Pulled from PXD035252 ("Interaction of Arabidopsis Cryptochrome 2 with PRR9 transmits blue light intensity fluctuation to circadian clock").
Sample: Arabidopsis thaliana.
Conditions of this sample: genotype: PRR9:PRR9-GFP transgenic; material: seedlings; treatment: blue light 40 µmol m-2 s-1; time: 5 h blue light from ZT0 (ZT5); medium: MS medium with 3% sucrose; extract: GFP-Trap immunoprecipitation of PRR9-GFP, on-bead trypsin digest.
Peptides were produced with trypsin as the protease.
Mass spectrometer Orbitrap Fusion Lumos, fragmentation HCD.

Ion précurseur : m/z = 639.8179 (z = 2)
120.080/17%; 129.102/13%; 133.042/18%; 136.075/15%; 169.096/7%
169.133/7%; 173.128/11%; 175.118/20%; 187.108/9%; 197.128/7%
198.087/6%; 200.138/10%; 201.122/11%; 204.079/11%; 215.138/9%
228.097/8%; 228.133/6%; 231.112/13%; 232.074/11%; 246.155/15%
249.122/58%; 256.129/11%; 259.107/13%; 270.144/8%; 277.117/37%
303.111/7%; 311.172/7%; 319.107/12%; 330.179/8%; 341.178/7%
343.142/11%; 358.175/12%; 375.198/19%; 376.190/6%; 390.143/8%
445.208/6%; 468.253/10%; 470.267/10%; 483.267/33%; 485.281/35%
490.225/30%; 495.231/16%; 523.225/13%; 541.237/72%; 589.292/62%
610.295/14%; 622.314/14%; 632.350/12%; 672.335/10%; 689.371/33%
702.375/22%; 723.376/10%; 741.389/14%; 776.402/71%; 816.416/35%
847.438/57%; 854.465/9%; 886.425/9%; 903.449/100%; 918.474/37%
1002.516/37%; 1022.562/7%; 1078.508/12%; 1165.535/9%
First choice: EFVSNIVDEAR
Conf.: 99%
Close rivals: -
Modified residues: none
Theoretical neutral mass: 1277.6252 Da
Precursor mass error: -3.1 ppm
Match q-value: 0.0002
Order taken from the database: E1-F2
Assigned peaks: {"y1": 175.118, "y2": 246.155, "y3": 375.198, "y4": 490.225, "y5": 589.292, "y6": 702.375, "y7": 816.416, "y8": 903.449, "y9": 1002.516, "b2": 277.117, "b2-H2O": 259.107, "b3-H2O": 358.175, "b4-H2O": 445.208, "b6-H2O": 672.335, "b8-H2O": 886.425, "a2": 249.122, "internal VS-H2O": 169.096, "internal VS": 187.108, "internal NI-CO": 200.138, "internal NI": 228.133, "imm F": 120.080}